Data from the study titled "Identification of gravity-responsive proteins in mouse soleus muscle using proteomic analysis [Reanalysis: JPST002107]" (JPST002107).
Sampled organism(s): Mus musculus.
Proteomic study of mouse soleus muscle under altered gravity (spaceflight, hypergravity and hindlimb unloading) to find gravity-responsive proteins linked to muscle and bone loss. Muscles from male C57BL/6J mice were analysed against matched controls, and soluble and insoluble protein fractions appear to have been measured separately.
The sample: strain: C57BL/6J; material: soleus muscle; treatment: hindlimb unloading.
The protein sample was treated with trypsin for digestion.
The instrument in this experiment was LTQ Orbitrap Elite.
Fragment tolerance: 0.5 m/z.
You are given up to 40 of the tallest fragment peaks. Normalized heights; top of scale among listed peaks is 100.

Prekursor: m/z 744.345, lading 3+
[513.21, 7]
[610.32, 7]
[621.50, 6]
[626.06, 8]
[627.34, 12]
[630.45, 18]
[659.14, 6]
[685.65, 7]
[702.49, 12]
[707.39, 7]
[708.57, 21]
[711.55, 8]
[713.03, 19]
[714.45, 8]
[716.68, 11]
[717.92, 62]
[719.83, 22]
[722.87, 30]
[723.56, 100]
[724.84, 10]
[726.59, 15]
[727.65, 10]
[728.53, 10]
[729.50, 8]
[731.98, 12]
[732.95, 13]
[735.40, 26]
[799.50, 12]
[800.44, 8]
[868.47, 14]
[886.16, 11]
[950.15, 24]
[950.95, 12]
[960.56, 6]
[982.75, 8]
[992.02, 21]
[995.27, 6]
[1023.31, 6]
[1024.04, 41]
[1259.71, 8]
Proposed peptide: K(+57.02)M(+15.99)EGDLNEMEIQLNHSNR [tentative, 45%]; alternatively (+57.02)-KM(+15.99)EGDLNEMEIQLNHSNR [tentative, 40%]; alternatively anything else [doubtful, 15%]
The doubt is over which residue is modified.
Precursor neutral mass: 2230.013 Da
Peak annotations (first sequence): 950.15: y16++, 868.47: y7, 627.34: y5, 799.50: y13++, 626.06: b10++, 610.32: y5-NH3, 513.21: y4, 685.65: y11++, 1023.31: y17++, 621.50: y10++